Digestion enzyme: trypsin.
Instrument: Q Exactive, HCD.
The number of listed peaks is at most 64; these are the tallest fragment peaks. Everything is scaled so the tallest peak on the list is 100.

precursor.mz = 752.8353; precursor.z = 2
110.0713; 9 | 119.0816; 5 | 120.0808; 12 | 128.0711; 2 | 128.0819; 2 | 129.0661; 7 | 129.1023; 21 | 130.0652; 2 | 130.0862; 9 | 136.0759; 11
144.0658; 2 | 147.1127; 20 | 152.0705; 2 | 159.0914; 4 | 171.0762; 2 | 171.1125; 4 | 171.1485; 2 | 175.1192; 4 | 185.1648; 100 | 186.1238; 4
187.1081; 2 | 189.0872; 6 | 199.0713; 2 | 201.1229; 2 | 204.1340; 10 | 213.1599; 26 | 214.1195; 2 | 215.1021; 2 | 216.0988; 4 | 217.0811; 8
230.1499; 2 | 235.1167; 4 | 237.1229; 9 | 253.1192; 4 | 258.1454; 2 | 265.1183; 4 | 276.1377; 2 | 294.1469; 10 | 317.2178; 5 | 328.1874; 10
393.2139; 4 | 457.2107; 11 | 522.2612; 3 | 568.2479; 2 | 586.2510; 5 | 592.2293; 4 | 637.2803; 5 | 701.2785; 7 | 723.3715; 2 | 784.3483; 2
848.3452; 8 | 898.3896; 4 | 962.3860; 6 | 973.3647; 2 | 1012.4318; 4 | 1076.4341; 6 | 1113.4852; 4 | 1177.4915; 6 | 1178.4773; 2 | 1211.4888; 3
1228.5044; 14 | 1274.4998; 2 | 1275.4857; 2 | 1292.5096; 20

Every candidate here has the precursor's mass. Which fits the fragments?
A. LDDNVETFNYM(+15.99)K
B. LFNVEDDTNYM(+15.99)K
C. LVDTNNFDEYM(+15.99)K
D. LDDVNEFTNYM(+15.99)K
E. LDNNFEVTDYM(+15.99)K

The answer is C.

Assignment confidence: near certain
Peak labels: 120.0808 = imm. F, 129.1023 = y1-H2O, 130.0862 = y1-NH3, 136.0759 = imm. Y, 147.1127 = y1, 185.1648 = a2, 187.1081 = int(VD-CO), 189.0872 = int(DT-CO), 199.0713 = int(DT-H2O), 213.1599 = b2, 215.1021 = int(VD), 216.0988 = int(TN), 217.0811 = int(DT), 230.1499 = y2-CH4SO, 276.1377 = y2-H2O, 294.1469 = y2, 328.1874 = b3, 393.2139 = y3-CH4SO, 457.2107 = y3, 568.2479 = y4-H2O, 586.2510 = y4, 637.2803 = y5-CH4SO, 701.2785 = y5, 784.3483 = y6-CH4SO, 848.3452 = y6, 898.3896 = y7-CH4SO, 962.3860 = y7, 1012.4318 = y8-CH4SO, 1076.4341 = y8, 1113.4852 = y9-CH4SO, 1177.4915 = y9, 1228.5044 = y10-CH4SO, 1274.4998 = y10-H2O, 1275.4857 = y10-NH3, 1292.5096 = y10